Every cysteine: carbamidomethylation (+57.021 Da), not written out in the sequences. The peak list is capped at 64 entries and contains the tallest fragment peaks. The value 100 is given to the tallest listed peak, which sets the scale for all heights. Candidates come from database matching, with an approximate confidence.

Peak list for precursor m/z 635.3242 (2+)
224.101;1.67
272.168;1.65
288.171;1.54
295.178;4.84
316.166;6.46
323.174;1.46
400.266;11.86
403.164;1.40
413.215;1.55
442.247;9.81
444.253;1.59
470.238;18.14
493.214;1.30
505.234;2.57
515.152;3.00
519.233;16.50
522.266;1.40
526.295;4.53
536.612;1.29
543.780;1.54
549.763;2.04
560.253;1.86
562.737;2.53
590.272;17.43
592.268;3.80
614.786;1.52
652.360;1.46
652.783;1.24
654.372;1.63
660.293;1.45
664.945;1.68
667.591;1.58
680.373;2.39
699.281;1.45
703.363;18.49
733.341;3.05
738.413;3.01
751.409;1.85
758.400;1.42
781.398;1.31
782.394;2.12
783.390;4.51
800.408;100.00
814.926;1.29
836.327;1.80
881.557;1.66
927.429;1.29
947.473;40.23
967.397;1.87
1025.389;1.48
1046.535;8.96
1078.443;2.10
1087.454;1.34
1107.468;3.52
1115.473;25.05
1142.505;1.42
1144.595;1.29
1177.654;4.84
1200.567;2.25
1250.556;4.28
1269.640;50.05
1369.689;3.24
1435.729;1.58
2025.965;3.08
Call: GPS(-h2o)VFPLAPCSR
P(correct): 85%
Also possible: anything else [15%]
Mods: dehydration on S3
Molecular formula: C57H88N16O15S
Theoretical neutral mass: 1268.6336 Da
Explained intensity: 69%
Annotation:
m/z 224.101: b_3
m/z 295.178: a_4
m/z 316.166: int. S(-h2o)VF
m/z 323.174: b_4
m/z 413.215: int. PS(-h2o)VF
m/z 470.238: b_5
m/z 519.233: y_4
m/z 549.763: y_10-NH3++
m/z 590.272: y_5
m/z 680.373: b_7
m/z 703.363: y_6
m/z 751.409: b_8
m/z 782.394: y_7-H2O
m/z 783.390: y_7-NH3
m/z 800.408: y_7
m/z 947.473: y_8
m/z 1046.535: y_9
m/z 1269.640: p

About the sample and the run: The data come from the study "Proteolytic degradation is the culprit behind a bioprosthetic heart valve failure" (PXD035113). Derived from Homo sapiens. Digestion: trypsin. MS instrument: maXis.